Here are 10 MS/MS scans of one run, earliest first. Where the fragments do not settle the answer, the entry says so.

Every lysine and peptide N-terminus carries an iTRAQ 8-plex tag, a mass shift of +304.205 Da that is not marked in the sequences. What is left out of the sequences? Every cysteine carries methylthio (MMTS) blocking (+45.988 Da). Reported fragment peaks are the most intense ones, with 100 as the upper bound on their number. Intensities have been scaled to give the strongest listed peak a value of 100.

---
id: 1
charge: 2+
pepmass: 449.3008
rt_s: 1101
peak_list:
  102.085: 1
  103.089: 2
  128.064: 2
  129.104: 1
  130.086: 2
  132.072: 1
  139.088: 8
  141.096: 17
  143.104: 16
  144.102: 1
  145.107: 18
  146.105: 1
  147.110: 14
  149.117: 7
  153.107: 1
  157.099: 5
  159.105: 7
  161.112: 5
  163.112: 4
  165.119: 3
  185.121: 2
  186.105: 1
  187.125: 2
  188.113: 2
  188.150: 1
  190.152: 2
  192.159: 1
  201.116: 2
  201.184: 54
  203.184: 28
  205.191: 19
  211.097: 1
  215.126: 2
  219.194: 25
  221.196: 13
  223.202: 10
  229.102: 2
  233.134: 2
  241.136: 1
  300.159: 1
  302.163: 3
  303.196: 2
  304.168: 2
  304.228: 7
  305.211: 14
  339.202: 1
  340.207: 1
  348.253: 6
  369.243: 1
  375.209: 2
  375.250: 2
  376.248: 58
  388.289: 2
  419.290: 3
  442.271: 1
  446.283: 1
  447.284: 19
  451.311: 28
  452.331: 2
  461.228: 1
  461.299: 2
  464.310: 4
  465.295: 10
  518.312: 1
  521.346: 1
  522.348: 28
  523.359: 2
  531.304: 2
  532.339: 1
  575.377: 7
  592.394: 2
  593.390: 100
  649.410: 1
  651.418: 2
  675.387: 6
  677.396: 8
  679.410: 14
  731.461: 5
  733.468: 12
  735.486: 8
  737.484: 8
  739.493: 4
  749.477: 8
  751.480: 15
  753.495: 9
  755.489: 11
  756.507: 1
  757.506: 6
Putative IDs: no reliable match

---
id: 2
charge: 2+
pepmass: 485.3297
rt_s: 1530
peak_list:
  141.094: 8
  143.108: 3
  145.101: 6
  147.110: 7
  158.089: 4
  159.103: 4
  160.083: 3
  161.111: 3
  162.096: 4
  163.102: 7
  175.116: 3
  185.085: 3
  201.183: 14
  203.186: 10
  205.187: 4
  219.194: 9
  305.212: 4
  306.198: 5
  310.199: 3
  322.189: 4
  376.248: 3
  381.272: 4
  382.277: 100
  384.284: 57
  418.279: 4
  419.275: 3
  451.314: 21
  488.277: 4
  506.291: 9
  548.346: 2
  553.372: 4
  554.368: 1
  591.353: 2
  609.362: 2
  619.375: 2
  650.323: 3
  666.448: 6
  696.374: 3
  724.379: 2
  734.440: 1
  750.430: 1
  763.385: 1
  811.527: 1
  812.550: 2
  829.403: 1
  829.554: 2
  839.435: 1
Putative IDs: unidentified

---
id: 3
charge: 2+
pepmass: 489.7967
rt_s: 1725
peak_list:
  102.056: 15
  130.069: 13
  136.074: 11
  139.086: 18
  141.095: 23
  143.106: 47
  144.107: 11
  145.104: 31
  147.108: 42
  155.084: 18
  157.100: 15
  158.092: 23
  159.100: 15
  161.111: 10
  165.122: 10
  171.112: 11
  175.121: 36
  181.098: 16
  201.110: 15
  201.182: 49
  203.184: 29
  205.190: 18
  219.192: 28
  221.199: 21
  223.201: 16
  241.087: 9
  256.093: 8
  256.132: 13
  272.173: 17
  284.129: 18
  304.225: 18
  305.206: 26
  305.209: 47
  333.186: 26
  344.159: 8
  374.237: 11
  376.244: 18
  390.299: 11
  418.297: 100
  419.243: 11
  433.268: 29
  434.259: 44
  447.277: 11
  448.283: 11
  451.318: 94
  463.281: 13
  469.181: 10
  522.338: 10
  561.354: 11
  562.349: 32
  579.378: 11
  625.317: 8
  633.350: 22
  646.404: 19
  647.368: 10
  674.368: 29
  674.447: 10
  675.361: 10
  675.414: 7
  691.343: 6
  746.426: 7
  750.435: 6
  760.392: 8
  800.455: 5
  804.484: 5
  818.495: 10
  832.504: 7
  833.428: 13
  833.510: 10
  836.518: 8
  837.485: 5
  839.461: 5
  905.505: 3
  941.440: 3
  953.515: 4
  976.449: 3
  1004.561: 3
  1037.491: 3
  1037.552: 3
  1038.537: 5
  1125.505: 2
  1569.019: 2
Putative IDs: unknown

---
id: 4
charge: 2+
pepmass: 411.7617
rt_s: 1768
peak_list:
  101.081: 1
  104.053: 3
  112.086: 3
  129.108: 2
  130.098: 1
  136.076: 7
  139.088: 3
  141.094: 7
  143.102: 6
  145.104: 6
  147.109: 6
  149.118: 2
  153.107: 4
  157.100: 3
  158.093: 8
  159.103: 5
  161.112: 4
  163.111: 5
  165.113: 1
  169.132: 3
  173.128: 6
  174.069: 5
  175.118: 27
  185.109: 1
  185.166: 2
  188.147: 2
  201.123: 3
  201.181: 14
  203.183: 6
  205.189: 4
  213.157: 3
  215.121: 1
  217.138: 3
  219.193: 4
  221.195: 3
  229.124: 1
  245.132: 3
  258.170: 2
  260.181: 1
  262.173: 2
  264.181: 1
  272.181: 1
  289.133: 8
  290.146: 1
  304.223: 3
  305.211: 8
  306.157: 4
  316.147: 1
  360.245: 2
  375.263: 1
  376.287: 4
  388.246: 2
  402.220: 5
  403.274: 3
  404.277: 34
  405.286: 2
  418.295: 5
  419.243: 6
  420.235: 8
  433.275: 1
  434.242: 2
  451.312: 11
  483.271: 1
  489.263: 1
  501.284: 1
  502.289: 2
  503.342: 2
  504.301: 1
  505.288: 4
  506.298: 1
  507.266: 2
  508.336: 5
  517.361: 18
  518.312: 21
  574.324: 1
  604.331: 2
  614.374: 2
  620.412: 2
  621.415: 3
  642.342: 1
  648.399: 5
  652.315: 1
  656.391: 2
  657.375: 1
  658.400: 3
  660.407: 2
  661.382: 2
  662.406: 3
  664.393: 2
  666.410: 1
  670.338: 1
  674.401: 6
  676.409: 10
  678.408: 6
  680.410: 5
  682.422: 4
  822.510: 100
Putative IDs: none found

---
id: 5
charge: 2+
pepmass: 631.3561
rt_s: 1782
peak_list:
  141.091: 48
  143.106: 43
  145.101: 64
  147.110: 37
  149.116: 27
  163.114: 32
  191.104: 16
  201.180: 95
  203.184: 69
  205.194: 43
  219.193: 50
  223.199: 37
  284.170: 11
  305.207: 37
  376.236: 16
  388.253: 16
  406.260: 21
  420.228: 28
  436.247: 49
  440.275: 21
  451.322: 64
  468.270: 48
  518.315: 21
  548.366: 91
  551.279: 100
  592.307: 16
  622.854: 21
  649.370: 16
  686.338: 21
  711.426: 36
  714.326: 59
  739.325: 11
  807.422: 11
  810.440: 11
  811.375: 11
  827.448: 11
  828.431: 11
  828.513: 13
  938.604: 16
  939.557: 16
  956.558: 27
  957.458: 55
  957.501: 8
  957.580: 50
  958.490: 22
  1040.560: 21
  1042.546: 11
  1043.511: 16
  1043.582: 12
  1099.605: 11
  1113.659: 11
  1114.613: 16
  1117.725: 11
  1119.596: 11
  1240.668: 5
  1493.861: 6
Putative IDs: no peptide assigned

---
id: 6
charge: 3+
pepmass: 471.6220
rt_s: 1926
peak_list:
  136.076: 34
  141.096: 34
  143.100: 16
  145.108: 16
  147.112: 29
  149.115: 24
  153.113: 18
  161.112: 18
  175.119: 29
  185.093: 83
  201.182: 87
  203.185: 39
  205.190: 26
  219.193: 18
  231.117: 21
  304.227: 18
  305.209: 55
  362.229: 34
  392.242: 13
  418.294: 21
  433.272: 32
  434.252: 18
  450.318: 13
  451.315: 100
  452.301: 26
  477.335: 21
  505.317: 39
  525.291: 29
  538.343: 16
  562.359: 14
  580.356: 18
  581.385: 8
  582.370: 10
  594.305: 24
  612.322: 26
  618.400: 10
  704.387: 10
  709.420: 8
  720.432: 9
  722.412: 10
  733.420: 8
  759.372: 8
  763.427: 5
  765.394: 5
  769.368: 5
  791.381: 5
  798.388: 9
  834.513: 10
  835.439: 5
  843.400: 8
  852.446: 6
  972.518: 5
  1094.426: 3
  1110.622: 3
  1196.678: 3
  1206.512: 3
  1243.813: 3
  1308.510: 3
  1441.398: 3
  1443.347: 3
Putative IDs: unknown

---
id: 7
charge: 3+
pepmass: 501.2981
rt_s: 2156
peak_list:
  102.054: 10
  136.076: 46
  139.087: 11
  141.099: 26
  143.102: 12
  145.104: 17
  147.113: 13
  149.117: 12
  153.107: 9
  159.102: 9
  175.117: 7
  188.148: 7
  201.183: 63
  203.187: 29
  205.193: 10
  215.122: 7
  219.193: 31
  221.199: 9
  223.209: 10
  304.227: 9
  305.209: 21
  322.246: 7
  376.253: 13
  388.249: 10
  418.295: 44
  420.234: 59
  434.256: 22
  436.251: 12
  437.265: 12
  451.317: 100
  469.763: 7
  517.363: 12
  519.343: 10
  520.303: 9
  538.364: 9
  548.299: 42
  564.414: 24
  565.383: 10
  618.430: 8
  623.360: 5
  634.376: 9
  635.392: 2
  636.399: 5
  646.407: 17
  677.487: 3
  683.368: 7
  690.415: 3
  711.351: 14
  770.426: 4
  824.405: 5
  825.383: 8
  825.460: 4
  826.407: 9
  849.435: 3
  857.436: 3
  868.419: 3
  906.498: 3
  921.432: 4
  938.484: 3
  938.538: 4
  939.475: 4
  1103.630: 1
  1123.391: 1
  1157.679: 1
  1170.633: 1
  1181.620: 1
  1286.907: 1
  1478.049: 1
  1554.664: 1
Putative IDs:
1. DQYNLLK [0.70]
2. something unlisted [0.30]
What each peak is: 136.076 is Y immonium, 305.209 is whole tag, 420.234 is b1, 451.317 is y1, 520.303 is a2, 548.299 is b2, 677.487 is y3, 683.368 is a3, 711.351 is b3, 938.484 is b5

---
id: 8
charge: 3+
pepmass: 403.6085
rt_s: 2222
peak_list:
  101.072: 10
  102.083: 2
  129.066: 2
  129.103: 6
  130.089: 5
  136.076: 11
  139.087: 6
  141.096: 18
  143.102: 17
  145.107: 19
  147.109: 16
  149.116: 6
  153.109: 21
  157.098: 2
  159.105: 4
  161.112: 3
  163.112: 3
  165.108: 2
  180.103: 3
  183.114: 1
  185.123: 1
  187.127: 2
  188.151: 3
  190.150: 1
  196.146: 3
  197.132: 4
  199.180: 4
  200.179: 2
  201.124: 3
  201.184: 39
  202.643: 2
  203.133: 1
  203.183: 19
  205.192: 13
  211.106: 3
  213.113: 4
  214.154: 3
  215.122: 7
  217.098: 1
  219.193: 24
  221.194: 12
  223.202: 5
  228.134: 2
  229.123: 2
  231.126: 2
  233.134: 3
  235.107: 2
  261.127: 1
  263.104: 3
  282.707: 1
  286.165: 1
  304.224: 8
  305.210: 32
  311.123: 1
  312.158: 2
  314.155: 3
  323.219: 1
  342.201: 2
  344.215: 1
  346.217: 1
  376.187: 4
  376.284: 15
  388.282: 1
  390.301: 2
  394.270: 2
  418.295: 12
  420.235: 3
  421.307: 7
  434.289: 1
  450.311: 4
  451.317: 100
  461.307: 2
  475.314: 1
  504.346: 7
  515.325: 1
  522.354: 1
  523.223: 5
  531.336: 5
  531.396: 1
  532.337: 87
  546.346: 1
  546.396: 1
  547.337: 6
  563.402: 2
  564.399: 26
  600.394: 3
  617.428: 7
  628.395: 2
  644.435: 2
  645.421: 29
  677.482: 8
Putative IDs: not identified

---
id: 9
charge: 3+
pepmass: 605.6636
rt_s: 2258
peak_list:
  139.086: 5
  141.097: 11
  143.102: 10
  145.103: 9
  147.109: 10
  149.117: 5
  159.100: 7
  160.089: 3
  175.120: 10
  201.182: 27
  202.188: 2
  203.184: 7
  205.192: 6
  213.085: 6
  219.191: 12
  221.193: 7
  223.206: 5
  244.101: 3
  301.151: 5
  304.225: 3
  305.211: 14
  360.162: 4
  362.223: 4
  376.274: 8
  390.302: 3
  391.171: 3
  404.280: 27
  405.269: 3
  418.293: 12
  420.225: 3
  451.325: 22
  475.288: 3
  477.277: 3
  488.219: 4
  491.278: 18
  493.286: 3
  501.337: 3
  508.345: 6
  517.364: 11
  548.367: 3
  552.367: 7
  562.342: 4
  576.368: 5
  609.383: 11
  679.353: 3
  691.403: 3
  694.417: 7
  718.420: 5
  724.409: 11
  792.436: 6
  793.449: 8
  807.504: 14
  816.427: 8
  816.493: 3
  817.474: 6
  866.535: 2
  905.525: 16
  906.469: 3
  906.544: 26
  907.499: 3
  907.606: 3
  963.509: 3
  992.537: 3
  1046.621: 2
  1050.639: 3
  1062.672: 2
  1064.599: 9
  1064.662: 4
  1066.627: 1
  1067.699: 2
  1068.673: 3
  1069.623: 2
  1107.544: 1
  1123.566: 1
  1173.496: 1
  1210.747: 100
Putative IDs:
1. GELPDFQDGTK [0.90]
What each peak is: 305.211 is whole tag, 451.325 is y1, 491.278 is b2, 552.367 is y2, 576.368 is a3, 609.383 is y3, 724.409 is y4, 816.427 is b5, 963.509 is b6

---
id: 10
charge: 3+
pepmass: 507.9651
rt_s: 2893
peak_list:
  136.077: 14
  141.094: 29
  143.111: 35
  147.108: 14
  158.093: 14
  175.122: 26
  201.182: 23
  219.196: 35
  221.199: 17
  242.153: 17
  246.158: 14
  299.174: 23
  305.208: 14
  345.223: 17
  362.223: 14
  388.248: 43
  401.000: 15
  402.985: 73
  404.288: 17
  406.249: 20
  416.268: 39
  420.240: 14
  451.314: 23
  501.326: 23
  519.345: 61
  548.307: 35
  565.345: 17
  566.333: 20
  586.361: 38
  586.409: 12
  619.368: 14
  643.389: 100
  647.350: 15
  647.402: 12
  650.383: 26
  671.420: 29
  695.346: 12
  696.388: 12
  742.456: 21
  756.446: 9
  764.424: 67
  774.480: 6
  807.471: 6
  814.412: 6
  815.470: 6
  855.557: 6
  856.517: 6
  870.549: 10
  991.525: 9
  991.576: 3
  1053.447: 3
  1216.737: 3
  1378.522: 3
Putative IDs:
1. VAAM[+15.9949]SVAARVAR [0.70]
2. something unlisted [0.30]
What each peak is: 158.093 is y1-NH3, 175.122 is y1, 246.158 is y2, 345.223 is y3, 404.288 is b1, 406.249 is y8-H2O++, 501.326 is y4, 643.389 is y6, 742.456 is y7

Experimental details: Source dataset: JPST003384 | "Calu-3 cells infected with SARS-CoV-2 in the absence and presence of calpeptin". Origin (species): Homo sapiens. Conditions of this sample: strain: Calu-3; material: cells. Enzyme: trypsin. Tandem mass spectra were obtained on TripleTOF 5600.